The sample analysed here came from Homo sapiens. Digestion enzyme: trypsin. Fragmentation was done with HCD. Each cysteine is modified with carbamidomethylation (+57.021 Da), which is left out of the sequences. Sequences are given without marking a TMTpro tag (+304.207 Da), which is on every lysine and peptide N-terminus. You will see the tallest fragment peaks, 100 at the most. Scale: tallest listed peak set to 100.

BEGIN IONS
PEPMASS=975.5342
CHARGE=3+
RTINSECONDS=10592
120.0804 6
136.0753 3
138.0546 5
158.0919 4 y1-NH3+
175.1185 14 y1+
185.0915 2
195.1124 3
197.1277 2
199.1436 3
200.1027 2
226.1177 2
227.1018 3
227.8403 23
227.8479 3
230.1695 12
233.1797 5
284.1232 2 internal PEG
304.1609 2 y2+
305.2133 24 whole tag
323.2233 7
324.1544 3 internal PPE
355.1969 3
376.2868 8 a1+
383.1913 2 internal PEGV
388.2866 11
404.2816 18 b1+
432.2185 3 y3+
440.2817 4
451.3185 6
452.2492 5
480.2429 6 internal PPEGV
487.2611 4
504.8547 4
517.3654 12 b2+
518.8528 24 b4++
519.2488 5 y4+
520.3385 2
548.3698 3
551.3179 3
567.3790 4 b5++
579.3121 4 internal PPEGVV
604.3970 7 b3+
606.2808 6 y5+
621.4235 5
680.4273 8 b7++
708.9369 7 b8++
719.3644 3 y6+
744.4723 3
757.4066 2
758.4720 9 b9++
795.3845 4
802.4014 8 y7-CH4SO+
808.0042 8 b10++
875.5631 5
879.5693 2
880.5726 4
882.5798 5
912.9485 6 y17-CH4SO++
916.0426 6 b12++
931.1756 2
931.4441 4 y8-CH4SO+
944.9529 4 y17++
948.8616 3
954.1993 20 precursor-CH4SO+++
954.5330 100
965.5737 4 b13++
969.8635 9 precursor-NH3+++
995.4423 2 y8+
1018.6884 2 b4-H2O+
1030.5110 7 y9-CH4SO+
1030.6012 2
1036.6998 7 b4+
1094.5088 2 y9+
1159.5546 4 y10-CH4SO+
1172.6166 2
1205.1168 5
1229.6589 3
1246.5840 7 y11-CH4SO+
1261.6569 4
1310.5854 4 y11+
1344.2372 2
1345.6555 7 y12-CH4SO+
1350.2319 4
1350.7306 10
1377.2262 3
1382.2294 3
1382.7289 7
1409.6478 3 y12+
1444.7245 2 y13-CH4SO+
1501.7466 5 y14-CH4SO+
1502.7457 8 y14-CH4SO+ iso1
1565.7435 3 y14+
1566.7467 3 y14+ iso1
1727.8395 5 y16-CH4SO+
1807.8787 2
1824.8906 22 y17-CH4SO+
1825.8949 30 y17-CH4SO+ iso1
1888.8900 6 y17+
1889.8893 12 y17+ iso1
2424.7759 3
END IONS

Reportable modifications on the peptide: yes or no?
Yes, list oxidation on M15.

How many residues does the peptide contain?
It contains 21 residues.

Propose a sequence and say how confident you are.
VLSKPPEGVVSEVEM(ox)LSSQER (confidence 99%)

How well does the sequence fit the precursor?
The mass error is -0.5 ppm, as the calculated m/z is 975.5347.

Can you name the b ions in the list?
b1, b2, b3, b4, b5, b7, b8, b9, b10, b12 and b13.

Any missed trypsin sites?
No site was missed.